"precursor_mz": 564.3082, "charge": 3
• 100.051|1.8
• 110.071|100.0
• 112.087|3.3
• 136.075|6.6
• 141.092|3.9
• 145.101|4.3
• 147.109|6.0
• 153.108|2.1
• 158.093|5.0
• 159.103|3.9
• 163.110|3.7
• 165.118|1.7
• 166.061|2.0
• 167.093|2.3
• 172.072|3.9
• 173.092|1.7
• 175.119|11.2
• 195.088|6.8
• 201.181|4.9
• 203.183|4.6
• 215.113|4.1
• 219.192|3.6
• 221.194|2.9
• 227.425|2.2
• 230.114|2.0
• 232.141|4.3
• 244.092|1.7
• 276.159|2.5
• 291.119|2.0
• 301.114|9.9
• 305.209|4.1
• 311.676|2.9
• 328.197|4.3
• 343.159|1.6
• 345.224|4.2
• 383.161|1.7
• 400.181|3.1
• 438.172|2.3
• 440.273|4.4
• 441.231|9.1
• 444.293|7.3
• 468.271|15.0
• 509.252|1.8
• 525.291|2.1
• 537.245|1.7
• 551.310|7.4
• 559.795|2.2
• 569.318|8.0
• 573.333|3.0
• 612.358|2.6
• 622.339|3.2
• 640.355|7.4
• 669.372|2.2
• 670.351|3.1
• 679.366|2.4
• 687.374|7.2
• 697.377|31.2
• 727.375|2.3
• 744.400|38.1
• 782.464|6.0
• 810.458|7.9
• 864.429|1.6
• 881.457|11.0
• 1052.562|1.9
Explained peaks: 110.07: Imm-H, 112.09: Imm-R-NH3, 136.08: Imm-Y, 158.09: y1-NH3, 167.09: internal HG-CO, 172.07: internal GN, 173.09: internal TA, 175.12: y1, 195.09: internal HG, 215.11: y2-NH3, 230.11: internal TAG, 232.14: y2, 244.09: internal NE, 301.11: internal GNE, 305.21: tag ion, 328.20: y3-NH3, 343.16: internal NEV, 345.22: y3, 400.18: internal GNEV, 438.17: internal HGNE, 440.27: a1, 441.23: y8++, 444.29: y4, 468.27: b1, 551.31: b2-H2O, 559.80: b8++, 569.32: b2, 573.33: y5, 612.36: a3, 622.34: b3-H2O, 640.36: b3, 669.37: y6-H2O, 670.35: y6-NH3, 679.37: b4-H2O, 687.37: y6, 697.38: b4, 727.38: y7-NH3, 744.40: y7, 782.46: a5, 810.46: b5, 864.43: y8-NH3, 881.46: y8
Hits: {"(itraq8)-YTAGIHGNEVLGR": 0.99}
Cleavages seen: 12 of 12
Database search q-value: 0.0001
Stretches of unproven order: none

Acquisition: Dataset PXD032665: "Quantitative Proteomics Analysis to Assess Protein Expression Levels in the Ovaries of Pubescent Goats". The sample material stems from Capra hircus. Conditions of this sample: strain: Anhui white goat; material: ovary; itraq mix: prepubertal and pubertal ovaries. Digestion enzyme: trypsin. Run on Q Exactive HF.